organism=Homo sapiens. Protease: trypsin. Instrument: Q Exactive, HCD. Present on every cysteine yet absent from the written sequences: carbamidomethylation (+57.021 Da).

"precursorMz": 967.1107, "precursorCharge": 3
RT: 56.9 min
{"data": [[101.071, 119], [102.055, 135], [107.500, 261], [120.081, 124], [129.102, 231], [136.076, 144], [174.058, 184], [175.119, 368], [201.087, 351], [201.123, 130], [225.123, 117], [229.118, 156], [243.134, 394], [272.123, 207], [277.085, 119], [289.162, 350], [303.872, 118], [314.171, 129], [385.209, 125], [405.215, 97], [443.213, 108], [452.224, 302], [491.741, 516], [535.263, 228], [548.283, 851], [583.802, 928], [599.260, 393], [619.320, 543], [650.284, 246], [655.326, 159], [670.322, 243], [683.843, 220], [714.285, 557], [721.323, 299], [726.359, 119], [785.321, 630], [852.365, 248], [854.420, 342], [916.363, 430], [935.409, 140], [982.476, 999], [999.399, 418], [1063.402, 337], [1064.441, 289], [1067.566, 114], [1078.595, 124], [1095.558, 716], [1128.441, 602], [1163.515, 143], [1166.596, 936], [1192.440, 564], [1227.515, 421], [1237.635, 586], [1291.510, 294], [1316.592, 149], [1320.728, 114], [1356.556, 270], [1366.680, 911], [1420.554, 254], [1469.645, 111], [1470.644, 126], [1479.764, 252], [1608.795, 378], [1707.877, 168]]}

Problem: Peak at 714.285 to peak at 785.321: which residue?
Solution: The gap amounts to 71.036; the matching residue is alanine (A) at residue mass 71.037.

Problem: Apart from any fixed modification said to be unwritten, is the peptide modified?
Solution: Yes, the peptide carries acetylation on the N-terminus, oxidation on M17 and oxidation on M21.

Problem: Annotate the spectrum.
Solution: 175.119 y1 | 289.162 y2 | 452.224 y3 | 599.260 y4 | 714.285 y5 | 785.321 y6 | 916.363 y7 | 1063.402 y8 | 1192.440 y9 | 1291.510 y10 | 1420.554 y11 | 174.058 b1 | 655.326 b5 | 726.359 b6 | 854.420 b7 | 982.476 b8 | 491.741 b8^2+ | 1095.558 b9 | 548.283 b9^2+ | 1166.596 b10 | 583.802 b10^2+ | 1237.635 b11 | 619.320 b11^2+ | 1366.680 b12 | 683.843 b12^2+ | 1479.764 b13 | 1608.795 b14 | 1707.877 b15 | 535.263 y4-CH4SO | 650.284 y5-CH4SO | 721.323 y6-CH4SO | 852.365 y7-CH4SO | 999.399 y8-CH4SO | 1128.441 y9-CH4SO | 1227.515 y10-CH4SO | 1356.556 y11-CH4SO | 1469.645 y12-CH4SO | 1067.566 a9 | 201.087 int. AE | 201.123 int. EV-CO | 225.123 int. EL-H2O | 229.118 int. EV | 243.134 int. EL | 272.123 int. AAE | 277.085 int. EM(+15.99) | 314.171 int. AEL | 385.209 int. LAAE | 443.213 int. AELE | 101.071 imm(Q) | 102.055 imm(E) | 136.076 imm(Y) | 1470.644 y12-CH4SO M+1

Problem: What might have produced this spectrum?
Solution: (+42.01)-MDPLRAQQLAAELEVEM(+15.99)MADM(+15.99)YNR, highly likely, 90%; or (+42.01)-MDPLRAQQLAAELEVEMM(+15.99)ADM(+15.99)YNR, less likely, 5%
These differ only in where the modification sits.

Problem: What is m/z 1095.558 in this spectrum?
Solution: The ion b9 accounts for m/z 1095.558: the first 9 residues (MDPLRAQQL), charge 1+.